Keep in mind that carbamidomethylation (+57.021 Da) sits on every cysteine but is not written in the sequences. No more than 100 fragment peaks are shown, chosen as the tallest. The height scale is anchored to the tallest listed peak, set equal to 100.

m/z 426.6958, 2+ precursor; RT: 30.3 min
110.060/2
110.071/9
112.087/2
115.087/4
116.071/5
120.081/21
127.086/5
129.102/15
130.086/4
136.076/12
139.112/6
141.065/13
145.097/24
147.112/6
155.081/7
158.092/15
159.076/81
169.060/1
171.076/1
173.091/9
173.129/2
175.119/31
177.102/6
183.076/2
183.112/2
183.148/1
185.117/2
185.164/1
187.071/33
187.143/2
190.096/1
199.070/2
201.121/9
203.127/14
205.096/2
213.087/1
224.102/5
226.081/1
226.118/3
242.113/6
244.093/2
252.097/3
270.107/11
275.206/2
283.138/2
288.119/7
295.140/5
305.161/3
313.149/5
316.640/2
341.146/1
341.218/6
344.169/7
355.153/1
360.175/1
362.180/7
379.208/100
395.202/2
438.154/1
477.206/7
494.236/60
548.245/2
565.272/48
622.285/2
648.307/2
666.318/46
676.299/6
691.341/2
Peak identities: y3 at 379.21, a2 at 159.08, y4 at 494.24, y5 at 565.27, y6 at 666.32, b2 at 187.07, y1 at 175.12, int. AT-CO at 145.10, imm(F) at 120.08, y1-NH3 at 158.09, b3-H2O at 270.11, int. AT at 173.09, int. AT-H2O at 155.08, y3-NH3 at 362.18, b3 at 288.12, y4-NH3 at 477.21, int. GF-CO at 177.10, y2-NH3 at 305.16, y5-NH3 at 548.25, int. GF at 205.10, y6-H2O at 648.31, int. ADG at 244.09, imm(R-NH3) at 112.09, y5++ at 283.14, y7-H2O++ at 360.18, b4-H2O at 341.15, b2-H2O at 169.06
Candidate peptides:
1. DATADGFR (99%)
PTMs: none
Molecular formula: C35H53N11O14
Explained intensity: 75%
Backbone bonds with an ion: 5 of 7
Protein match: Dipeptidase (HMPREF9195_00559, A0AA87NTU3)
Protein positions: 33-40

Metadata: Sample conditions: material: cell pellet. Digestion: trypsin. Acquisition was done on Q Exactive.